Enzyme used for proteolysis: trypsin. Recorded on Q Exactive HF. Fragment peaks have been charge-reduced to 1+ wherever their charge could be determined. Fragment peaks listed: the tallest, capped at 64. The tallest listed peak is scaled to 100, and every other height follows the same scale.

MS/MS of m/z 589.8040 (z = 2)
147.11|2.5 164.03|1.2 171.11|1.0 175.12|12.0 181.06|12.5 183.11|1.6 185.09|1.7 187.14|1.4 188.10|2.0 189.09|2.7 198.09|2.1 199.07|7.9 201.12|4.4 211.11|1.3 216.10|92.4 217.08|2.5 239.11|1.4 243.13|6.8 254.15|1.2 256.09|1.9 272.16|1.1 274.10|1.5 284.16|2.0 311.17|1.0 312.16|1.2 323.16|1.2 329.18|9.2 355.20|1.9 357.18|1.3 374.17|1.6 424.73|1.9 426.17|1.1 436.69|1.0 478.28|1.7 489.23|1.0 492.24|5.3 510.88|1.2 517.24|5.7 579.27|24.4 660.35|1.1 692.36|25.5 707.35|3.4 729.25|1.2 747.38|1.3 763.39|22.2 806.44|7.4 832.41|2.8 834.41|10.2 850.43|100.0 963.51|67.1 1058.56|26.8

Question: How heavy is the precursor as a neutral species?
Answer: Neutral mass = 2 × (m/z − 1.00728) = 1177.593 Da.

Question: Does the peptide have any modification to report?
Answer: No, none to report.

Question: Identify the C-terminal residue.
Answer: R, that is, arginine.

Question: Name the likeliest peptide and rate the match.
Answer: SQISALSSTER [almost certain]

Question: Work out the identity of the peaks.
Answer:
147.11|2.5[unassigned] 164.03|1.2[unassigned] 171.11|1.0[unassigned] 175.12|12.0[y1] 181.06|12.5[unassigned] 183.11|1.6[internal IS-H2O] 185.09|1.7[unassigned] 187.14|1.4[unassigned] 188.10|2.0[a2] 189.09|2.7[internal ST] 198.09|2.1[b2-H2O] 199.07|7.9[b2-NH3] 201.12|4.4[internal IS] 211.11|1.3[unassigned] 216.10|92.4[b2] 217.08|2.5[unassigned] 239.11|1.4[unassigned] 243.13|6.8[unassigned] 254.15|1.2[internal ISA-H2O] 256.09|1.9[unassigned] 272.16|1.1[internal ISA] 274.10|1.5[unassigned] 284.16|2.0[unassigned] 311.17|1.0[b3-H2O] 312.16|1.2[b3-NH3] 323.16|1.2[unassigned] 329.18|9.2[b3] 355.20|1.9[unassigned] 357.18|1.3[unassigned] 374.17|1.6[unassigned] 424.73|1.9[unassigned] 426.17|1.1[unassigned] 436.69|1.0[unassigned] 478.28|1.7[unassigned] 489.23|1.0[unassigned] 492.24|5.3[y4] 510.88|1.2[unassigned] 517.24|5.7[unassigned] 579.27|24.4[y5] 660.35|1.1[unassigned] 692.36|25.5[y6] 707.35|3.4[unassigned] 729.25|1.2[unassigned] 747.38|1.3[unassigned] 763.39|22.2[y7] 806.44|7.4[unassigned] 832.41|2.8[y8-H2O] 834.41|10.2[unassigned] 850.43|100.0[y8] 963.51|67.1[y9] 1058.56|26.8[unassigned]

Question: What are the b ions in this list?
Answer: b2 and b3.

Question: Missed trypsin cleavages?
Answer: None.

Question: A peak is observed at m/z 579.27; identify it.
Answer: mz=579.27; ion=y5; description=the last 5 residues (SSTER), charge 1+